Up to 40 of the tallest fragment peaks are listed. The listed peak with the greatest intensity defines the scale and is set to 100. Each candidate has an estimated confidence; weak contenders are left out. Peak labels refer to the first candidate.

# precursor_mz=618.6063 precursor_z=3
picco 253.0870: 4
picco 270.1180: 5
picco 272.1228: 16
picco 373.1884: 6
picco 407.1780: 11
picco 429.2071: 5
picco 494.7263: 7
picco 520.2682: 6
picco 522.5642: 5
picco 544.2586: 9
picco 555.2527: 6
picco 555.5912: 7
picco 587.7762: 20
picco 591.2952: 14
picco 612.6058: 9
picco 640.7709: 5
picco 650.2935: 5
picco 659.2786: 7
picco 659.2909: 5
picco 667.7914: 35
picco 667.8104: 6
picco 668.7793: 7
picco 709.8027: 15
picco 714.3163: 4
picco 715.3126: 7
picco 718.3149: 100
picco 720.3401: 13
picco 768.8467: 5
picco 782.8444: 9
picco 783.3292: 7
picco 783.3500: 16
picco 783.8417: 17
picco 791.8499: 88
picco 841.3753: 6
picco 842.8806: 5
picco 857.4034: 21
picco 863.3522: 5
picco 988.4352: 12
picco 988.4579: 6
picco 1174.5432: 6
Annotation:
270.12 y2
407.18 y3
520.27 y4
591.30 y5
720.34 y6
857.40 y7
429.21 y7++
988.44 y8
494.73 y8++
544.26 y9++
1174.54 y10
587.78 y10++
718.31 y12++
791.85 y13++
841.38 y14++
272.12 b3
667.79 b12++
659.28 y11-NH3++
709.80 y12-NH3++
782.84 y13-H2O++
783.33 y13-NH3++
715.31 b13-H2O++
783.84 b14-H2O++
612.61 precursor-H2O+++
783.35 y13-H2O++ M+1
Interpretation: GDVFTC(+57.02)SVMHEALHNH (0.99)
Modifications: carbamidomethylation on C6; Mass error: -0.8 ppm; Explained intensity: 85%; Bonds covered: 12 of 15; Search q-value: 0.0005; Specificity: one end was not made by the enzyme

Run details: Sample organism: Candidatus Lokiarchaeum ossiferum. Conditions of this sample: material: formaldehyde-crosslinked cell lysate; treatment: anti-Lokiactin antibody pull-down; extract: immunoprecipitation, on-bead digest. The digest was prepared with trypsin. Instrument | timsTOF HT.